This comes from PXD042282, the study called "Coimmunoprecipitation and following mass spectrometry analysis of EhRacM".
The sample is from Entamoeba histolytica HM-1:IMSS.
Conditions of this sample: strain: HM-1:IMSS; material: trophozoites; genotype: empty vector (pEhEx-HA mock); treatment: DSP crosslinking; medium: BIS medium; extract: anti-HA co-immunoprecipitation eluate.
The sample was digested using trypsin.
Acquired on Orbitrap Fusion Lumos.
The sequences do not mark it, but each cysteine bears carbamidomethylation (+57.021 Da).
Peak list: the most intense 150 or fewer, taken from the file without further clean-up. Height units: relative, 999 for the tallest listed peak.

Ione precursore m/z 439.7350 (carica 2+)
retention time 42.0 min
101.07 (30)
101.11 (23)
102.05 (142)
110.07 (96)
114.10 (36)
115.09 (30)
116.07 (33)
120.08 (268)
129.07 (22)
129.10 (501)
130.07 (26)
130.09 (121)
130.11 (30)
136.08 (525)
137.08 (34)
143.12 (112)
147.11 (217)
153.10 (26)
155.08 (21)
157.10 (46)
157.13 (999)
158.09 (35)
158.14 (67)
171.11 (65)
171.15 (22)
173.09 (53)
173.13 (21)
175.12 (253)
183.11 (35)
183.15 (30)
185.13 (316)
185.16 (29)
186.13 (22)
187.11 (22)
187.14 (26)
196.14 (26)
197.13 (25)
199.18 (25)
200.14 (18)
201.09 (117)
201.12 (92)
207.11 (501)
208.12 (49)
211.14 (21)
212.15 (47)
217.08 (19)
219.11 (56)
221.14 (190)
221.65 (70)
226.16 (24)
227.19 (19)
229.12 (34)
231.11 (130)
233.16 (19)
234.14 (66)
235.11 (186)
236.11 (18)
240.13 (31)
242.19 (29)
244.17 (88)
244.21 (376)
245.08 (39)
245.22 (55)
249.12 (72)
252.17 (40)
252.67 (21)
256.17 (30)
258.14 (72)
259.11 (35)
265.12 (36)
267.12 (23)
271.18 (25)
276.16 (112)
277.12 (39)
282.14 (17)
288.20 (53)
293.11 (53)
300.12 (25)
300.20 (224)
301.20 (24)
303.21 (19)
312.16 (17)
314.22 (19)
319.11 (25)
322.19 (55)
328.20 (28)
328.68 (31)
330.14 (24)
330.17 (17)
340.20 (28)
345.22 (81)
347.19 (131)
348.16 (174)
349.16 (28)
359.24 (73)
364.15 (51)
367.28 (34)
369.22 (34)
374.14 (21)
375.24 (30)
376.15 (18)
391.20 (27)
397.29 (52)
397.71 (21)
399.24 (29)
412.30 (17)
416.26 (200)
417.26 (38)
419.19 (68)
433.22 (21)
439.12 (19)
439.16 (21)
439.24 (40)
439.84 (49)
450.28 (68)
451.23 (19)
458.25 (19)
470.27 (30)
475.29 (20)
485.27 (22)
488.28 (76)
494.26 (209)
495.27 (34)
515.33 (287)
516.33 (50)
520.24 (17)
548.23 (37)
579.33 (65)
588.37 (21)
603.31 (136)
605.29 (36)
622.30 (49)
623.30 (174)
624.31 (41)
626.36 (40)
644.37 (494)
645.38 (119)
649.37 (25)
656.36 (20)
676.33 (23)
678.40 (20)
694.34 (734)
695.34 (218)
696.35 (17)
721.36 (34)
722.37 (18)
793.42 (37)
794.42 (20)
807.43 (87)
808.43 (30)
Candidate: ALAEFAEK
Assignment confidence: firm
Other contenders: none found
Modified residues: none | Calculated monoisotopic mass: 877.4545 Da | Mass error: +1.0 ppm | Explained intensity: 41% | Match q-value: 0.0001 | Neutral mass: 877.455 Da | Order not fixed by the main ion series: none
Fragment assignments: 101.11 -> K immonium, 102.05 -> E immonium, 120.08 -> F immonium, 129.10 -> y(1)-H2O, 130.09 -> y(1)-NH3, 130.11 -> y(1)-H2O M+1, 147.11 -> y(1), 157.13 -> a(2), 158.14 -> a(2) M+1, 185.13 -> b(2), 186.13 -> b(2) M+1, 256.17 -> b(3), 258.14 -> y(2)-H2O, 276.16 -> y(2), 312.16 -> y(5)++, 330.14 -> internal AEF-H2O, 330.17 -> y(3)-NH3, 347.19 -> y(3), 348.16 -> internal AEF, 349.16 -> internal AEF M+1, 419.19 -> internal AEFA, 494.26 -> y(4), 495.27 -> y(4) M+1, 603.31 -> b(6), 605.29 -> y(5)-H2O, 623.30 -> y(5), 624.31 -> y(5) M+1, 676.33 -> y(6)-H2O, 694.34 -> y(6), 695.34 -> y(6) M+1, 696.35 -> y(6) M+2, 807.43 -> y(7), 808.43 -> y(7) M+1